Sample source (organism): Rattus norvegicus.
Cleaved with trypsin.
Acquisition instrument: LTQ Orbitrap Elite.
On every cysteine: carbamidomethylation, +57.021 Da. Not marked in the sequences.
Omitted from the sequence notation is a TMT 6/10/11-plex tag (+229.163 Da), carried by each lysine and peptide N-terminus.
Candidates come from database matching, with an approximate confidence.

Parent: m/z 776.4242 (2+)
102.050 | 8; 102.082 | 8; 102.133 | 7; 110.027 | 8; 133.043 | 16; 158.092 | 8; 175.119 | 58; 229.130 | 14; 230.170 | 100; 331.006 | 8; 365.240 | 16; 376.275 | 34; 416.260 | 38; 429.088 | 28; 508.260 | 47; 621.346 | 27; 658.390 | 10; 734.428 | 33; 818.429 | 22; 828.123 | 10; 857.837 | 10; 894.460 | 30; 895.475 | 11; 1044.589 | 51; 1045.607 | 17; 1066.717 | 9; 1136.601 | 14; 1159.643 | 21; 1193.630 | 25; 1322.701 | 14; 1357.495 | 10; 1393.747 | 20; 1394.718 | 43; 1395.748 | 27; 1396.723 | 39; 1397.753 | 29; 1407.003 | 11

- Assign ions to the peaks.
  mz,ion
175.119,y(1) +R
416.260,y(4) +GLA
658.390,y(6) +LE
818.429,y(7) +C
1044.589,y(9) +LL
508.260,b(2) +YD
621.346,b(3) +L
734.428,b(4) +L
894.460,b(5) +C
158.092,y(1)-NH3
229.130,y(2)-NH3
365.240,a(1)
133.043,immonium C(cam)
230.170,intact tag

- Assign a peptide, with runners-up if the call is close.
  YDLLCLEGLAR, probability 99%

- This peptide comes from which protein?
  Phenylalanine--tRNA ligase beta subunit (Farsb, Q68FT7), residues 72 to 82.